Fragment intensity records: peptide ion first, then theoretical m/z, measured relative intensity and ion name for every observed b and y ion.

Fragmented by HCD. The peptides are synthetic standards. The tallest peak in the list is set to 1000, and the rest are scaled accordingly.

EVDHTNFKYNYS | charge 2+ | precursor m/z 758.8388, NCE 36
<peaks>
{843.363, 1000} b7
{269.113, 615} y2
{481.204, 604} b4
{582.252, 593} b5
{696.295, 539} b6
{674.314, 297} y5
{971.458, 242} b8
{546.219, 231} y4
{587.270, 176} y9++
{567.764, 165} b9++
{935.426, 154} y7
{229.118, 88} b2
{486.233, 77} b8++
{1134.521, 77} b9
{1036.473, 66} y8
{821.383, 55} y6
{1248.564, 55} b10
{106.050, 44} y1
</peaks>

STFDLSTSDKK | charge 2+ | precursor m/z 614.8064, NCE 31
<peaks>
{665.346, 1000} y6
{893.457, 960} y8
{1040.526, 890} y9
{778.430, 670} y7
{189.087, 560} b2
{520.767, 530} y9++
{275.208, 430} y2
{451.182, 330} b4
{578.314, 270} y5
{571.290, 170} y10++
{477.267, 120} y4
{147.113, 100} y1
{390.235, 90} y3
{389.719, 70} y7++
{447.232, 60} y8++
{564.266, 60} b5
{651.298, 30} b6
{336.155, 20} b3
</peaks>

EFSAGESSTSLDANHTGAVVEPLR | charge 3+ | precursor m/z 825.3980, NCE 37
<peaks>
{385.256, 1000} y3
{840.494, 890} y8
{941.541, 850} y9
{1078.600, 450} y10
{175.119, 380} y1
{613.367, 340} y5
{1378.707, 330} y13
{277.118, 310} b2
{514.298, 310} y4
{1263.680, 310} y12
{1192.643, 290} y11
{712.435, 240} y6
{783.472, 160} y7
{927.471, 140} y18++
{789.915, 120} y15++
{364.150, 110} b3
{689.857, 110} y13++
{883.955, 110} y17++
{1578.823, 100} y15
{1491.791, 90} y14
{539.804, 80} y10++
{632.344, 80} y12++
{746.399, 80} y14++
{1020.503, 80} y20++
{596.825, 40} y11++
{1679.871, 40} y16
{492.209, 30} b5
{621.251, 30} b6
{288.203, 20} y2
{991.993, 20} y19++
{1056.022, 20} y21++
</peaks>

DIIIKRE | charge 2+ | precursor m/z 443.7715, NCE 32
<peaks>
{658.425, 1000} y5
{545.341, 900} y4
{432.257, 390} y3
{229.118, 300} b2
{329.716, 250} y5++
{304.162, 70} y2
{342.202, 60} b3
{386.258, 60} y6++
{273.174, 30} y4++
</peaks>

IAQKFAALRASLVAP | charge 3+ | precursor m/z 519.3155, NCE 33
<peaks>
{116.071, 1000} y1
{635.885, 330} b12++
{187.108, 310} y2
{685.419, 230} b13++
{579.343, 220} b11++
{622.380, 130} y12++
{313.187, 90} b3
{720.938, 80} b14++
{185.128, 70} b2
{535.827, 40} b10++
{588.350, 40} b5
{1270.763, 40} b12
{500.309, 30} b9++
{1157.679, 30} b11
{659.388, 20} b6
{441.282, 10} b4
{721.928, 10} y14++
{730.425, 10} b7
</peaks>